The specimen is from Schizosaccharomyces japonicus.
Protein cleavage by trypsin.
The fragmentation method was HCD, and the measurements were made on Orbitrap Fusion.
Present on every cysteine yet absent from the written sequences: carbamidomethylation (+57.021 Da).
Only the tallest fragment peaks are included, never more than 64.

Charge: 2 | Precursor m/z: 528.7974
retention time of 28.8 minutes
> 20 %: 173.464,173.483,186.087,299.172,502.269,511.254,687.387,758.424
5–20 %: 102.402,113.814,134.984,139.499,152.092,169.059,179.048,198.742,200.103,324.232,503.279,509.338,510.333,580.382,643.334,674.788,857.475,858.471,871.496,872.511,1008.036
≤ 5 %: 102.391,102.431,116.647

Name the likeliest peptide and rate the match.
ANIAGKPIIC (confident, 99%)

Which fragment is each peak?
169.06 = b_2-NH3, 179.05 = y_1, 186.09 = b_2, 299.17 = b_3, 502.27 = y_4, 687.39 = y_6, 758.42 = y_7

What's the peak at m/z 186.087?
The ion at m/z 186.087 is b_2, corresponding to the first 2 residues (AN), charge 1+.

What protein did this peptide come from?
Pyruvate kinase (pyk1, B6K173), residues 294 to 303.